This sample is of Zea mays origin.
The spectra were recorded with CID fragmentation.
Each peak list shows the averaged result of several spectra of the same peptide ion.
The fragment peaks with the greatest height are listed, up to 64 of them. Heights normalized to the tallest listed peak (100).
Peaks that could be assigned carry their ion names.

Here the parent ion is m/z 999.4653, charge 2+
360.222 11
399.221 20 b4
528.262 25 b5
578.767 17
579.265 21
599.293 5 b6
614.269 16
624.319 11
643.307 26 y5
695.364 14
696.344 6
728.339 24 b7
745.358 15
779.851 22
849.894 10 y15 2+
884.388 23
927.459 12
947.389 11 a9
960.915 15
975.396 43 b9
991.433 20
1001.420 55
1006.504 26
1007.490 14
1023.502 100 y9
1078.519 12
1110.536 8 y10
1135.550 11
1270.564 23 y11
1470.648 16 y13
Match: DLAVEAEC[Carbamidomethyl]SPPSVNQEPR
Confidence in the match: 0.90
Other possibilities: none
Chemical formula: C82H132N24O32S | Explained intensity: 49% | Backbone bonds with an ion: 8 of 17 | Residues the ladder does not order: D1-A3, P10-V13, N14-R18